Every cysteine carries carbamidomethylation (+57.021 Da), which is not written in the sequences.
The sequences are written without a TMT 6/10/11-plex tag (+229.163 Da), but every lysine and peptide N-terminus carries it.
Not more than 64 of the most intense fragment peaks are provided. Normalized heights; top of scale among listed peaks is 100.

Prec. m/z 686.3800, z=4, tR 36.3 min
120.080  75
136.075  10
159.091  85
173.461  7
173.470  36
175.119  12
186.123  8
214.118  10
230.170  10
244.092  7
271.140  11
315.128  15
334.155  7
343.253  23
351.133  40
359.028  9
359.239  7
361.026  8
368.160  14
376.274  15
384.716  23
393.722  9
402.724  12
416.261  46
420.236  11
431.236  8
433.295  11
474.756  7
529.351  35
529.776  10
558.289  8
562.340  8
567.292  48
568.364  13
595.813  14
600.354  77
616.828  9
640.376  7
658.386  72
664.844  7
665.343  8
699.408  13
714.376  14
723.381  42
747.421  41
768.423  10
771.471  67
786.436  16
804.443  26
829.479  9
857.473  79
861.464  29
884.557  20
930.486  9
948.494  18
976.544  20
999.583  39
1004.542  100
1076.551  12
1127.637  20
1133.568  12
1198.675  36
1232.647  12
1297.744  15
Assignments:
imm F: 120.08
y1+: 175.12
int(VN-CO): 186.12
int(VN): 214.12
cleaved tag: 230.17
int(QD): 244.09
int(GVN): 271.14
int(AQD): 315.13
y3+: 359.24
y4+: 416.26
b4+: 600.35
y6-H2O+: 640.38
y6+: 658.39
b5+: 747.42
y7+: 771.47
b6-H2O+: 786.44
b6+: 804.44
b7+: 861.46
y8+: 884.56
b8-H2O+: 930.49
b8+: 948.49
y9+: 999.58
b9+: 1076.55
y10+: 1127.64
b10+: 1133.57
y11+: 1198.68
b11+: 1232.65
y12+: 1297.74
First choice: VAEAFGGSQGVNVVAQDLLEIGALR
Est. probability: 99%
Monoisotopic mass: 2741.4915 Da | Precursor error: -0.2 ppm | Bonds covered: 18 of 24 | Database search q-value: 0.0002 | Source protein: Importin N-terminal domain-containing protein (CTHT_0058700, G0SCX4) | Protein positions: 805-829 | Species: Chaetomium thermophilum | Stretches of unproven order: V1-A4, N12-V13, E20-I21, A23-L24

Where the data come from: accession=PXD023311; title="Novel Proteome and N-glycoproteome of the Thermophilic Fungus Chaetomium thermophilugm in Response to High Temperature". The biological material was derived from Thermochaetoides thermophila. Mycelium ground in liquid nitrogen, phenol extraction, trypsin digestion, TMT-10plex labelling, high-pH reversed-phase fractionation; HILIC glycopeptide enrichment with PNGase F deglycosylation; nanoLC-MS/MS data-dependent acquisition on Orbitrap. Sample conditions: strain: CGMCC 3.17990; material: mycelium; medium: CCM medium; time: 3 days growth; temperature: 30, 50 and 55 °C mixed in one TMT set; fraction: 9. Peptides were generated by digestion with trypsin. MS2 spectra: HCD, acquired on Q Exactive Plus.